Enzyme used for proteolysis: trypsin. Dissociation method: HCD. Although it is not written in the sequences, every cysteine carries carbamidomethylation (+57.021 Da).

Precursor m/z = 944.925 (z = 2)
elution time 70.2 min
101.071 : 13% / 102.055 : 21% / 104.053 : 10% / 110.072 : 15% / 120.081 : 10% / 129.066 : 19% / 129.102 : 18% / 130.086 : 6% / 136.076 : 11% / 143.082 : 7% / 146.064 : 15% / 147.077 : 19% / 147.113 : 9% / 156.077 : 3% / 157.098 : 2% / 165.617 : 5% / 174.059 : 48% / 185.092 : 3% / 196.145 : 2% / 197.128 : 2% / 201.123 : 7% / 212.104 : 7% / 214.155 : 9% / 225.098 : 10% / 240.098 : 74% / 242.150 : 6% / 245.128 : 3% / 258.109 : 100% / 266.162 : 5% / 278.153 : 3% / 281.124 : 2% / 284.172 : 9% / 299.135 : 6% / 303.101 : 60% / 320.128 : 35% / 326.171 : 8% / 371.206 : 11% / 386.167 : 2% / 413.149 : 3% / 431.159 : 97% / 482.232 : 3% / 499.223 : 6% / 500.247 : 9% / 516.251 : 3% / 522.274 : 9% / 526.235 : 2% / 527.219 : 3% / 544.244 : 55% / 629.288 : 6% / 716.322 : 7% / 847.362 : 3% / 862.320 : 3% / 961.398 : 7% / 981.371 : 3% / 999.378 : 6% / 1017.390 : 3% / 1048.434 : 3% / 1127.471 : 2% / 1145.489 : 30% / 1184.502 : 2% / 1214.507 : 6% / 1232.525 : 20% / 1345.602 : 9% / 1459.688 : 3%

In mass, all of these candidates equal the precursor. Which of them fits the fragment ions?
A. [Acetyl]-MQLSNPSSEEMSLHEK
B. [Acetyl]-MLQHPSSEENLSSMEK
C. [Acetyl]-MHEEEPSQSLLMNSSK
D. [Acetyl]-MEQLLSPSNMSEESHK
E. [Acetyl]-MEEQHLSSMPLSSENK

[Acetyl]-MEQLLSPSNMSEESHK, listed as D.

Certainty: 0.99
Ion assignments: {"147.11": "y1", "284.17": "y2", "371.21": "y3", "500.25": "y4", "629.29": "y5", "716.32": "y6", "847.36": "y7", "961.40": "y8", "1048.43": "y9", "1145.49": "y10", "1232.53": "y11", "1345.60": "y12", "174.06": "b1", "303.10": "b2", "431.16": "b3", "544.24": "b4", "129.10": "y1-18", "130.09": "y1-17", "266.16": "y2-18", "482.23": "y4-18", "1127.47": "y10-18", "1214.51": "y11-18", "413.15": "b3-18", "526.24": "b4-18", "527.22": "b4-17", "146.06": "a1", "516.25": "a4", "157.10": "internal-SP-28", "185.09": "internal-SP", "201.12": "internal-LS", "214.16": "internal-QL-28", "225.10": "internal-SH", "240.10": "internal-EQ-18", "242.15": "internal-QL", "258.11": "internal-EQ", "281.12": "internal-PSN-18", "299.14": "internal-PSN", "386.17": "internal-SPSN", "101.07": "immonium Q", "102.06": "immonium E", "104.05": "immonium M", "110.07": "immonium H"}